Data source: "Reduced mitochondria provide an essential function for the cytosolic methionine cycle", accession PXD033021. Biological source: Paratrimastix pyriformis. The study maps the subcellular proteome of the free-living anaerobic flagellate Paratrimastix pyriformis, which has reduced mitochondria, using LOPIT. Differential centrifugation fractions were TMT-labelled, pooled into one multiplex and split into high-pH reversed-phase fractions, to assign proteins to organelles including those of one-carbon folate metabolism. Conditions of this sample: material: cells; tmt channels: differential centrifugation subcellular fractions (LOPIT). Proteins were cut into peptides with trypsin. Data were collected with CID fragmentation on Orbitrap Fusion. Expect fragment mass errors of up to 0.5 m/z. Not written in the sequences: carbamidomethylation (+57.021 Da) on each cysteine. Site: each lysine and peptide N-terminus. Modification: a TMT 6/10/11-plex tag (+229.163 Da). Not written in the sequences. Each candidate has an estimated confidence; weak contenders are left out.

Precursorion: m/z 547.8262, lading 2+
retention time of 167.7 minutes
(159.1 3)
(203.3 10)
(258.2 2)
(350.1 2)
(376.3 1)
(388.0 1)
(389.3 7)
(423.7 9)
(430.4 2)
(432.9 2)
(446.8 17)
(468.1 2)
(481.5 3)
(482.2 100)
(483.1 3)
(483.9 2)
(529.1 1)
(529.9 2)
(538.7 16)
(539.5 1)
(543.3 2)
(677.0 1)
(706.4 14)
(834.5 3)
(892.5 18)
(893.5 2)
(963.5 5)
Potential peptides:
- SLLYWAL (confidence 0.99)
Elemental formula: C52[13C]4H84N9[15N]O12
Mass error: +0.3 ppm
Intensity explained: 34%
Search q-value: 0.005
From protein: Uncharacterized protein (PAPYR_804, A0ABQ8UXD9)
Location: 145-151
Measured neutral mass: 1093.638 Da
Residues the ladder does not order: S1-L2, L3-Y4
Interpreted peaks: y2 203.3; y3 389.3; b2 430.4; b4 706.4; b5 892.5; b6 963.5; p-H2O²⁺ 538.7; W immonium 159.1; b5 M+1 893.5